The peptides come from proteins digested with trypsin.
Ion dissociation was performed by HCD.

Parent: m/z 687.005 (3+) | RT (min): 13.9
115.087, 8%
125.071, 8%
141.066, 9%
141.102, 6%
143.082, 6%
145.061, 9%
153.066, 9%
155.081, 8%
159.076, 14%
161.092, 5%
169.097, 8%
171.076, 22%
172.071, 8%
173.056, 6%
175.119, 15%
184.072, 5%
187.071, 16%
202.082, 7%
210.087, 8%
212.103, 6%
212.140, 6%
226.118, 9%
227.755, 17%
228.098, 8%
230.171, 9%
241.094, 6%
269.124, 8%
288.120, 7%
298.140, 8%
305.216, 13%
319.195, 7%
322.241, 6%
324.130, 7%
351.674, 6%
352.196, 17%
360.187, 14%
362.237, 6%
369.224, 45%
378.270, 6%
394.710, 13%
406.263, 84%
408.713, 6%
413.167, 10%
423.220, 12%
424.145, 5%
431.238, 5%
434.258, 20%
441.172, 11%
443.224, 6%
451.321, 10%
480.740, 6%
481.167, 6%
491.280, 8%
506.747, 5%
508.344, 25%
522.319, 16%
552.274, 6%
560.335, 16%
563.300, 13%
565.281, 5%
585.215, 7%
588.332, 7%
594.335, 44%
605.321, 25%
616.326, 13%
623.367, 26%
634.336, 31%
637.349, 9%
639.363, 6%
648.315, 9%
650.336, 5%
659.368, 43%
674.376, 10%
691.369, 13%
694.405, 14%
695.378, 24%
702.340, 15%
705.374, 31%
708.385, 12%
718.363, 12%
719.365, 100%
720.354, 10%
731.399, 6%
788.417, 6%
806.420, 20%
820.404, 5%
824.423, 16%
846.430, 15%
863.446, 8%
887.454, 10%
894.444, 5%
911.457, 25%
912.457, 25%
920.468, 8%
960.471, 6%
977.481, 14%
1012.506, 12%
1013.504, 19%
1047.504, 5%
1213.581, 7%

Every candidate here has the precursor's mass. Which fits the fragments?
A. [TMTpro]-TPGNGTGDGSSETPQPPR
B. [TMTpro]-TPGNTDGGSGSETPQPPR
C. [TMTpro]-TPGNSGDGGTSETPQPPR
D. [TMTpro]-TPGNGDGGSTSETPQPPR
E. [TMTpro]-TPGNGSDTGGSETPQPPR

D

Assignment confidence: firm
Interpreted peaks: 175.119 = y1; 184.072 = internal GGS-H2O; 202.082 = internal GGS; 269.124 = internal PGN; 305.216 = cleaved tag; 352.196 = y3-NH3; 369.224 = y3; 378.270 = a1; 406.263 = b1; 441.172 = internal PGNGD; 560.335 = b3; 594.335 = y5; 674.376 = b4; 695.378 = y6; 731.399 = b5; 806.420 = y7-H2O; 824.423 = y7; 846.430 = b6; 911.457 = y8; 912.457 = y8 M+1; 960.471 = b8; 1012.506 = y9; 1047.504 = b9; 1213.581 = y12